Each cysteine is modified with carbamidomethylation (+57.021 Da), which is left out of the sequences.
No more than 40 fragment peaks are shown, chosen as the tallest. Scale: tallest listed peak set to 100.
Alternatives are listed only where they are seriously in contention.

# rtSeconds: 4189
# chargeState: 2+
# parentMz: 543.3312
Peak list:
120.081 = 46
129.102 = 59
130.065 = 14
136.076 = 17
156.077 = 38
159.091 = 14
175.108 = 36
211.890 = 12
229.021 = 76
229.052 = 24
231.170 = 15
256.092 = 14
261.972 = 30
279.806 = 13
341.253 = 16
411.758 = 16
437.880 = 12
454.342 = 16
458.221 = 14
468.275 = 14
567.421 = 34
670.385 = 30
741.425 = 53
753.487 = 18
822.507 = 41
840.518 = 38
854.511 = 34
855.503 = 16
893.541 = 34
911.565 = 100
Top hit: KLVLLGESAVG (0.99)
PTMs: none
Molecular formula: C49H88N12O15
Calculated monoisotopic mass: 1084.6492 Da
Explained intensity: 39%
Backbone bonds with an ion: 6 of 10
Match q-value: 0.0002
Neutral mass: 1084.648 Da
Order taken from the database: K1-V3, G6-E7, V10-G11
Ions assigned:
911.565 → b9
822.507 → b8-H2O
840.518 → b8
175.108 → y2
893.541 → b9-H2O
567.421 → b5
753.487 → b7
454.342 → b4
341.253 → b3
411.758 → b8-H2O(2+)

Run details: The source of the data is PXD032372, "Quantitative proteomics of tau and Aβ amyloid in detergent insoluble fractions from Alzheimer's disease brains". The sample comes from Homo sapiens. 1% sarkosyl extraction of frontal cortex, 100,000g pellet, trypsin or Lys-N digestion, stable isotope labelled standards, label-free LC-MS/MS on Orbitrap. Sample details: material: frontal cortex; clinical group: Alzheimer's disease. Protease used: Lys-N. MS instrument: Orbitrap Eclipse | fragmentation: HCD.